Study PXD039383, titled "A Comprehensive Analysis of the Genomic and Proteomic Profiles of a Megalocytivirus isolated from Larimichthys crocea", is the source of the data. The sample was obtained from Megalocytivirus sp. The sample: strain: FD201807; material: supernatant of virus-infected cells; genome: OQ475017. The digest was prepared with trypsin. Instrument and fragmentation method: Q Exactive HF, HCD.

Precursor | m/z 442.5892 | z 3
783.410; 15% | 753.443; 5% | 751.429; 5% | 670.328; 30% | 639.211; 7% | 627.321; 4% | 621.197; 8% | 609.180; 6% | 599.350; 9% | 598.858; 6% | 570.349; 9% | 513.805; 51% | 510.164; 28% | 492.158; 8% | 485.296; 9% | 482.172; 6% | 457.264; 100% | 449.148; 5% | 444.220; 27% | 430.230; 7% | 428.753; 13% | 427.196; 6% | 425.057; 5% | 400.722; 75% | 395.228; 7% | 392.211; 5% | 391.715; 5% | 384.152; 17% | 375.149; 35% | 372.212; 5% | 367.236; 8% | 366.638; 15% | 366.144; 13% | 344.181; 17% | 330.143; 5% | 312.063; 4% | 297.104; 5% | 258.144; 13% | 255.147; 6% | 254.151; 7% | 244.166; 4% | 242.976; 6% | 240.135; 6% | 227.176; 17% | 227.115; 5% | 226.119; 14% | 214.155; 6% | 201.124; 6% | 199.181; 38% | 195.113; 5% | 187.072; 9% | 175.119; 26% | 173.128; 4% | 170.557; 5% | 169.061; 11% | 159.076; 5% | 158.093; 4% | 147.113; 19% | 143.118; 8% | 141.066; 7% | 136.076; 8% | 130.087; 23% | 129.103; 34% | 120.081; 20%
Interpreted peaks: y1 (175.12) | y3 (444.22) | y5++ (344.18) | y6++ (400.72) | y7++ (457.26) | y8++ (513.81) | y9++ (570.35) | y10++ (598.86) | b2 (187.07) | y1-NH3 (158.09) | y2-NH3 (330.14) | y3-NH3 (427.20) | y5-NH3 (670.33) | y6-NH3 (783.41) | y6-H2O++ (391.72) | y6-NH3++ (392.21) | b2-H2O (169.06) | b4-H2O (395.23) | a2 (159.08) | internal-LS-CO (173.13) | internal-LL-CO (199.18) | internal-LS (201.12) | internal-LL (227.18)
Ranked matches:
1. EGLLLLSRPD[Carbamidomethyl]R, 75%
Observed mass: 1324.746 Da